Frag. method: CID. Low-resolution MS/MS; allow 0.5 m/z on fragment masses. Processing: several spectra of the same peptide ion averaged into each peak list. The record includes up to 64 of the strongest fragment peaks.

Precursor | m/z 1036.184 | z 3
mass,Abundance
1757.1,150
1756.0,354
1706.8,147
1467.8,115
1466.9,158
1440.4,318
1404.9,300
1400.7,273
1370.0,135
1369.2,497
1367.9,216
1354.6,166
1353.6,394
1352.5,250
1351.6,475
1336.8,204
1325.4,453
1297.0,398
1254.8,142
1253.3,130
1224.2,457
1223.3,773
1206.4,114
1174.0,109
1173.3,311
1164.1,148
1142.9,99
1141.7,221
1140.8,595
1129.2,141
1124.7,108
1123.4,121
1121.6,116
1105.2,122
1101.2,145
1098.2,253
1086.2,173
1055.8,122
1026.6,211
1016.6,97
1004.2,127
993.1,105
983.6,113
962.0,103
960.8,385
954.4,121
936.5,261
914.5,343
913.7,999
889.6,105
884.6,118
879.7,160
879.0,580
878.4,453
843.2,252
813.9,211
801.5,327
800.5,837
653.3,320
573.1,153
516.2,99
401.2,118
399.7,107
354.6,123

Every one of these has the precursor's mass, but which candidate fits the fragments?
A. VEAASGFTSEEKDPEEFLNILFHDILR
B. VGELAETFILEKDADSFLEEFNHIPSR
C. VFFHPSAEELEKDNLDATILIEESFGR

Candidate A, VEAASGFTSEEKDPEEFLNILFHDILR. Tally of matched b and y ions: 20 for A, 5 for B and 4 for C.

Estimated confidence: 99%
Peak assignments: 401.2 y3, 516.2 y4, 653.3 y5, 800.5 y6, 913.7 y7, 1026.6 y8, 1140.8 y9, 1400.7 y11, 1756.0 y14, 878.4 y14^2+, 1129.2 y18^2+, 1223.3 y20^2+, 1297.0 y21^2+, 1325.4 y22^2+, 1351.6 b13, 1706.8 b16, 1353.6 b24^2+, 1466.9 b26^2+, 1055.8 y17-18^2+, 801.5 y6 M+1, 1141.7 y9 M+1, 1352.5 b13 M+1, 1757.1 y14 M+1